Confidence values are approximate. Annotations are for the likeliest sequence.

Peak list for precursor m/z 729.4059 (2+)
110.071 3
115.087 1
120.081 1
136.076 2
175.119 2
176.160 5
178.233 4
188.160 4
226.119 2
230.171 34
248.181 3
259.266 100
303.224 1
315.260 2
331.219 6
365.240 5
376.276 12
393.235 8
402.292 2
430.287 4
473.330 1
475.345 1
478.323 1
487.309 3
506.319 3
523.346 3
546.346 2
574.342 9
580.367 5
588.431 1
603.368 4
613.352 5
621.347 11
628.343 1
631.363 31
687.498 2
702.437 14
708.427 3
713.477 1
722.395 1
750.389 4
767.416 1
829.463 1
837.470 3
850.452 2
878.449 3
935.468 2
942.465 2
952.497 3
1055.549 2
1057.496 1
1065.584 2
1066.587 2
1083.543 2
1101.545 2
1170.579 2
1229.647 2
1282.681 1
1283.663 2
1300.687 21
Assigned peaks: 120.081 [imm. F], 136.076 [imm. Y], 230.171 [intact tag], 365.240 [a1], 376.276 [y1], 393.235 [b1], 478.323 [a2], 506.319 [b2], 523.346 [y2], 580.367 [y3], 621.347 [b3], 708.427 [y4], 722.395 [a4], 750.389 [b4], 837.470 [y5], 850.452 [a5], 878.449 [b5], 935.468 [b6], 952.497 [y6], 1065.584 [y7], 1066.587 [y7 13C]
Candidate peptides:
1. [TMT6plex]-YLDEQGFK[TMT6plex]	secure, 99%
Formula: C62[13C]8H106N12[15N]2O19; Monoisotopic mass: 1456.7968 Da; Precursor error: +0.3 ppm; Bond coverage: 7 of 7; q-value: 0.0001; From protein: Putative sulfurtransferase YtwF (ytwF, O32072); Species: Bacillus subtilis; Measured neutral mass: 1456.797 Da

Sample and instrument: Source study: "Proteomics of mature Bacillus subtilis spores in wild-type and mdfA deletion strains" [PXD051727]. The sample analysed here came from Bacillus subtilis PY79. The study asks how metabolic differentiation during sporulation, which depends on the mdfA (yjbA) gene, affects the proteome of mature Bacillus subtilis spores. Wild-type and mdfA deletion spores were labelled with two TMT10plex tags (129C and 130N), combined, and split into eight high-pH reversed-phase fractions. Proteolysis: trypsin. Mass spectrometer: Orbitrap Fusion.